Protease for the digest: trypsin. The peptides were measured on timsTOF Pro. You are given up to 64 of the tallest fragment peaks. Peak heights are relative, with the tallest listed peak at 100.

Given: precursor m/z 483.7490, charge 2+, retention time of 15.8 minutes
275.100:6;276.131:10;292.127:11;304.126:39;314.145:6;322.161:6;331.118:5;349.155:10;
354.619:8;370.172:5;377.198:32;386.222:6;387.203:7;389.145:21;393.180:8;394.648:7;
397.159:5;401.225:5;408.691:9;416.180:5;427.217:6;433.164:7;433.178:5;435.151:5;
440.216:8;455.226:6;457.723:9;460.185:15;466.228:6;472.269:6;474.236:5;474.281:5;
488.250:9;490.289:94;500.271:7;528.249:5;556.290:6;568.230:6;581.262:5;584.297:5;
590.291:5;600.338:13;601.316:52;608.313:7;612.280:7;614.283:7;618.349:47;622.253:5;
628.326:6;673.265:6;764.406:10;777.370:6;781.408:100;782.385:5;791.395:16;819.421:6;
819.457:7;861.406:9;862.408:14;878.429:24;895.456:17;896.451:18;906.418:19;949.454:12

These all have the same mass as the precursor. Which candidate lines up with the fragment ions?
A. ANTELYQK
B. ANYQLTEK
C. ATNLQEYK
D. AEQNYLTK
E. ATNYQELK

B

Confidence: 99%
Fragment assignments: 349.155 (b3); 377.198 (y3); 460.185 (b4-17); 472.269 (y4-18); 490.289 (y4); 590.291 (b5); 600.338 (y5-18); 601.316 (y5-17); 618.349 (y5); 781.408 (y6); 878.429 (y7-17); 895.456 (y7)